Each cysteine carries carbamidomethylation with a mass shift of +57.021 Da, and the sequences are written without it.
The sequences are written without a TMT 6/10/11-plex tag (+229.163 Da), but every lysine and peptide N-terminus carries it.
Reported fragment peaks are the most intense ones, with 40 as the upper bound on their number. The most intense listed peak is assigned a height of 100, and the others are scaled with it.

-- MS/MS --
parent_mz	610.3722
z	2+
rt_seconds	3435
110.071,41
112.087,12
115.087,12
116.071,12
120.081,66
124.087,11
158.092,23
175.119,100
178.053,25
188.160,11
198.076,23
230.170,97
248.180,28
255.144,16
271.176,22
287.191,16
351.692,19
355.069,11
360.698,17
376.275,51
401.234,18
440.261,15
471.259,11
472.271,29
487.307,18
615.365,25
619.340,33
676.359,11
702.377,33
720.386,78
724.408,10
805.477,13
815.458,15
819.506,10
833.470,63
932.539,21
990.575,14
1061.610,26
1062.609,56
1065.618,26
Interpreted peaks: 175.12 -> y1, 230.17 -> intact tag, 720.39 -> b5, 120.08 -> imm(F), 833.47 -> b6, 702.38 -> b5-H2O, 619.34 -> b4, 472.27 -> b3, 158.09 -> y1-NH3, 271.18 -> y2-NH3, 932.54 -> b7, 401.23 -> b2, 287.19 -> b1, 815.46 -> b6-H2O, 805.48 -> a6, 112.09 -> imm(R-NH3), 819.51 -> y7
Proposed peptide: GNAFTLVLR (firm, 99%)
Molecular formula: C53[13C]4H95N14[15N]O14
Monoisotopic mass: 1218.7287 Da
Precursor mass error: +0.9 ppm
Intensity explained: 57%
Backbone bonds with an ion: 8 of 8
Order not shown by the fragments: none

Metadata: The proteins were cleaved with trypsin.